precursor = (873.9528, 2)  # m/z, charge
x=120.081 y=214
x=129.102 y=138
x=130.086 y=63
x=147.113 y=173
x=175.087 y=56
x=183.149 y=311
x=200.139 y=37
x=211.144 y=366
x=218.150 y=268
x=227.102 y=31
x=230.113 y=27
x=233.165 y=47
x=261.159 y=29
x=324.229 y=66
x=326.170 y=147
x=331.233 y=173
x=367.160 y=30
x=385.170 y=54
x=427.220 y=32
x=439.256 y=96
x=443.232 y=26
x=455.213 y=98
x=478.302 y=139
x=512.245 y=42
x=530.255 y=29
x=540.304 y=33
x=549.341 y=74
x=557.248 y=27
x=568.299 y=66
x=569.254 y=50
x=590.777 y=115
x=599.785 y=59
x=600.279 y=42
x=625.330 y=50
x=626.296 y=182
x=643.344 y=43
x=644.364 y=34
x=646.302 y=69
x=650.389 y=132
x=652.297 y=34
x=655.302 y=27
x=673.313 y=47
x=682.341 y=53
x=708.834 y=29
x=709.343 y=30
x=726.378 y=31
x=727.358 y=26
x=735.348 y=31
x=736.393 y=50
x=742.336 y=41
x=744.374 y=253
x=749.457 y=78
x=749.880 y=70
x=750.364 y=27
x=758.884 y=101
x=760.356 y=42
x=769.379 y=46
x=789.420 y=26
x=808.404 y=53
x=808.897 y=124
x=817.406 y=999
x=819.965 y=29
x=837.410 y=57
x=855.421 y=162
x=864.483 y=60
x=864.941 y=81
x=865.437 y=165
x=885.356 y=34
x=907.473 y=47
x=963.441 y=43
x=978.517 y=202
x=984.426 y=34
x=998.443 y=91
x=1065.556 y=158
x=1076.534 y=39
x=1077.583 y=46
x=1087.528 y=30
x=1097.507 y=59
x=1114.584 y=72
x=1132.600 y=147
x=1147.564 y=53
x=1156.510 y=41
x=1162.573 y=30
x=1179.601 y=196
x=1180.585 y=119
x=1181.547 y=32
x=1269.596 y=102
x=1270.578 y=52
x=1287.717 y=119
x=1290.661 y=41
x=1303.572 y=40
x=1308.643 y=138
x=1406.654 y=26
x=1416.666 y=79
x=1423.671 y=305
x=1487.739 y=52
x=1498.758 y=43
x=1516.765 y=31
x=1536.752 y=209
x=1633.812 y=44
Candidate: IPLDENSNDVTAFLAK
Confidence: high
Modified residues: none
Formula: C77H123N19O27
Theoretical neutral mass: 1745.8836 Da
Error: +4.3 ppm
Intensity explained: 65%
Precursor neutral mass: 1745.891 Da
Matched peaks:
- 147.113: y_1 +K
- 218.150: y_2 +A
- 331.233: y_3 +L
- 478.302: y_4 +F
- 549.341: y_5 +A
- 650.389: y_6 +T
- 749.457: y_7 +V
- 864.483: y_8 +D
- 978.517: y_9 +N
- 1065.556: y_10 +S
- 1179.601: y_11 +N
- 1308.643: y_12 +E
- 1423.671: y_13 +D
- 1536.752: y_14 +L
- 1633.812: y_15 +P
- 817.406: y_15++
- 211.144: b_2 +IP
- 324.229: b_3 +L
- 439.256: b_4 +D
- 568.299: b_5 +E
- 682.341: b_6 +N
- 769.379: b_7 +S
- 998.443: b_9 +ND
- 1097.507: b_10 +V
- 1269.596: b_12 +TA
- 1416.666: b_13 +F
- 129.102: y_1-H2O
- 130.086: y_1-NH3
- 200.139: y_2-H2O
- 1162.573: y_11-NH3
- 1406.654: y_13-NH3
- 808.404: y_15-H2O++
- 808.897: y_15-NH3++
- 183.149: a_2
- 540.304: a_5
- 864.941: parent-H2O++
- 865.437: parent-NH3++
- 233.165: internal-FL-CO
- 261.159: internal-FL
- 326.170: internal-PLD
- 455.213: internal-PLDE
- 569.254: internal-PLDEN
- 120.081: imm. F

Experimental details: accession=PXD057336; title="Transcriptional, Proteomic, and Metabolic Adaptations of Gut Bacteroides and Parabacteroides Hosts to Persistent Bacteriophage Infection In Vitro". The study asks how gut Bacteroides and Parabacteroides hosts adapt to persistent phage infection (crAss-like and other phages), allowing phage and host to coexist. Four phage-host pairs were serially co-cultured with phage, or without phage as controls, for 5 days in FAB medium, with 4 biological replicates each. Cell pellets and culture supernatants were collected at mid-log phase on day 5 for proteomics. Peptides were generated by digestion with trypsin. MS2 spectra: HCD, acquired on Orbitrap Exploris 480.